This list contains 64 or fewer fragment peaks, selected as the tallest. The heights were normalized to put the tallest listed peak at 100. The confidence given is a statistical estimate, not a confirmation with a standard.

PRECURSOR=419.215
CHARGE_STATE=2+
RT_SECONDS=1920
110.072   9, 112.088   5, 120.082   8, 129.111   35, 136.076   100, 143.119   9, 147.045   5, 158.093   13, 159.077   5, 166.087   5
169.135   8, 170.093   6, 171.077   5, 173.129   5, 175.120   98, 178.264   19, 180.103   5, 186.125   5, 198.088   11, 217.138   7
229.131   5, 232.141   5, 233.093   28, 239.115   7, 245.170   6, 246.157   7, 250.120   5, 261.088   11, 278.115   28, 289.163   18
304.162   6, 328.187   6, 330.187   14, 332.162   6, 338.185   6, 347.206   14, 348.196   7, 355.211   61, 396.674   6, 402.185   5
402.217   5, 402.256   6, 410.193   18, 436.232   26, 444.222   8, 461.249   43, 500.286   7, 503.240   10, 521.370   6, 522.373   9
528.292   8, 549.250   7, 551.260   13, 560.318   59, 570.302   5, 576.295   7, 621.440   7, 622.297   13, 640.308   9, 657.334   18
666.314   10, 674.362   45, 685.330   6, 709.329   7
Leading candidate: YNVNTAR, 0.99
Mods: none
Monoisotopic mass: 836.4141 Da
Intensity explained: 47%
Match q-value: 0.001
Protein match: Hypothetical conserved protein (RHE_CH03590, Q2K491)
Protein positions: 712-718
Organism: Rhizobium etli
Neutral mass: 836.415 Da
Fragment annotation: 136.08 is Y immonium, 175.12 is y1, 560.32 is y5, 674.36 is y6, 461.25 is y4, 278.12 is b2, 657.33 is y6-NH3, 347.21 is y3, 158.09 is y1-NH3, 261.09 is b2-NH3, 444.22 is y4-NH3, 246.16 is y2, 250.12 is a2, 229.13 is y2-NH3, 112.09 is R-NH3 immonium

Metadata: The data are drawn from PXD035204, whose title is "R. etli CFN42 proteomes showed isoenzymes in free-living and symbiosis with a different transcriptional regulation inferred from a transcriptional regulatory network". The sample was obtained from Rhizobium etli CFN 42. Sample details: strain: CFN42; material: bacteroids from root nodules; setting: symbiosis with Phaseolus vulgaris; time: 18 days post-inoculation. The digesting enzyme was trypsin. The instrument was LTQ, and the fragmentation method was HCD.